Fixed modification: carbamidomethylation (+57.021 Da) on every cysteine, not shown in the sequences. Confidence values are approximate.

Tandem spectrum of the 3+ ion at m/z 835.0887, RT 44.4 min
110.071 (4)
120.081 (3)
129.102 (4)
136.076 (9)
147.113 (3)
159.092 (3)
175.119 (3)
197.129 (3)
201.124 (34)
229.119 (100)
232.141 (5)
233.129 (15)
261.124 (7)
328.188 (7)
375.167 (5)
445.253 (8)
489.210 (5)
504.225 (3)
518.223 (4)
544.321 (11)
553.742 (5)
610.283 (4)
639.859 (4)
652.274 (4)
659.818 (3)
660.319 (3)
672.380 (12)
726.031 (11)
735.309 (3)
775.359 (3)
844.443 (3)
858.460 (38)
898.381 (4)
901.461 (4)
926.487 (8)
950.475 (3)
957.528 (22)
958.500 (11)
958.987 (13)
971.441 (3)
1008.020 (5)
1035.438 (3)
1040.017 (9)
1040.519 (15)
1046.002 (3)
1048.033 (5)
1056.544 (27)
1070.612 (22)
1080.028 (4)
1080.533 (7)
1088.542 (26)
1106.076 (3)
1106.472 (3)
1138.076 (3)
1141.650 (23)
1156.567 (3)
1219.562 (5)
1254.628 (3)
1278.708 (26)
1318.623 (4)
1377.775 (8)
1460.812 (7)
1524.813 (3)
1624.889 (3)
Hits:
1. VEVPYNNYM[Oxidation]VHALVWQVNVGR [99%]
Modifications: oxidation on M9
Monoisotopic mass: 2502.2478 Da
Mass error: -1.4 ppm
Intensity explained: 82%
Bond coverage: 17 of 20
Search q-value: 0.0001
Measured neutral mass: 2502.244 Da
Fragment assignments: {"immonium H": 110.071, "immonium Y": 136.076, "immonium W": 159.092, "y1": 175.119, "internal VP": 197.129, "a2": 201.124, "b2": 229.119, "y2": 232.141, "internal PY-CO": 233.129, "internal PY": 261.124, "b3": 328.188, "internal PYN": 375.167, "y4": 445.253, "internal PYNN": 489.210, "y5": 544.321, "y11(2+)": 639.859, "internal PYNNY": 652.274, "y6": 672.380, "y18(3+)": 726.031, "y14(2+)": 844.443, "y7": 858.460, "y15(2+)": 901.461, "y8": 957.528, "y17-CH4SO(2+)": 1008.020, "y17(2+)": 1040.017, "y17(2+) isotope": 1040.519, "y18-CH4SO(2+)": 1056.544, "y9": 1070.612, "y18-NH3(2+)": 1080.028, "y18-NH3(2+) isotope": 1080.533, "y18(2+)": 1088.542, "y19-CH4SO(2+)": 1106.076, "y19(2+)": 1138.076, "y10": 1141.650, "b20-NH3(2+)": 1156.567, "y11": 1278.708, "y12": 1377.775, "y13-CH4SO": 1460.812, "y13": 1524.813}

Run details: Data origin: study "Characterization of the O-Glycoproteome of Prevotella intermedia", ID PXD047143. Sample: Prevotella intermedia ATCC 25611 = DSM 20706. Sample conditions: strain: ATCC 25611. Proteins were proteolysed with trypsin. Measured on Orbitrap Fusion Lumos.